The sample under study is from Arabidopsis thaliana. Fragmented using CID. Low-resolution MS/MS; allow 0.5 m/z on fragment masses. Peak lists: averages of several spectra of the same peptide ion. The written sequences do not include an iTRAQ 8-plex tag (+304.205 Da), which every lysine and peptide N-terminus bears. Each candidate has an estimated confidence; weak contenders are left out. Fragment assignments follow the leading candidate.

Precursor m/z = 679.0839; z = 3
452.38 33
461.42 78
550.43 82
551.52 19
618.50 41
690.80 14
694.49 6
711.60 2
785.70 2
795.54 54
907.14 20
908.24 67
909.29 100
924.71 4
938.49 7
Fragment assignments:
550.43 → y2
795.54 → y5
461.42 → b2
690.80 → b11-H2O²⁺
551.52 → y2 isotope
Potential peptides:
#1 GVPLTQLNLASSVK, high, 90%
Calculated monoisotopic mass: 2034.2298 Da
Backbone bonds with an ion: 3 of 13
From protein: Oxalate--CoA ligase (AAE3, Q9SMT7)
Residues whose order the peaks leave open: G1-V2, P3-L9, A10-S12, V13-K14